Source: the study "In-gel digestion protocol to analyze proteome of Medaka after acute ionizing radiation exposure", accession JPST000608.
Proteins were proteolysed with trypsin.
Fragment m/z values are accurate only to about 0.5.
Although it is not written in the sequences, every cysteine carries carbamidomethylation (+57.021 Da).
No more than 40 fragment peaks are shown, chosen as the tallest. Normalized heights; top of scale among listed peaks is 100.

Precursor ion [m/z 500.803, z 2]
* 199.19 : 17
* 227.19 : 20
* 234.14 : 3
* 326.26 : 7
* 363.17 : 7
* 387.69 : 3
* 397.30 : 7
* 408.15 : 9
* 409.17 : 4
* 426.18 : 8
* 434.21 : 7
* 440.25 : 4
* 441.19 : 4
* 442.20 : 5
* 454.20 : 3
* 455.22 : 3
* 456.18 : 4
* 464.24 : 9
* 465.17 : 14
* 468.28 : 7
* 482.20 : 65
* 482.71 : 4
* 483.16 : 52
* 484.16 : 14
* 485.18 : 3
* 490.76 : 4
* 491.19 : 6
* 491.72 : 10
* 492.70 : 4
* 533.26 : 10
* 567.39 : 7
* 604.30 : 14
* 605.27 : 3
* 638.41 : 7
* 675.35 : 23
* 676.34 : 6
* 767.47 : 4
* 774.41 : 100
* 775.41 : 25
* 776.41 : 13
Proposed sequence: LIVAAVAESK, probability 0.99
PTMs: none | Formula: C45H81N11O14
Peak identities:
- y2, 234.14
- y3, 363.17
- y4, 434.21
- y5, 533.26
- y6, 604.30
- y7, 675.35
- y8, 774.41
- y8 2+, 387.69
- b2, 227.19
- b3, 326.26
- b4, 397.30
- b5, 468.28
- b6, 567.39
- b7, 638.41
- b8, 767.47
- a2, 199.19
- p-H2O 2+, 491.72
- y6 iso1, 605.27
- y7 iso1, 676.34
- y8 iso1, 775.41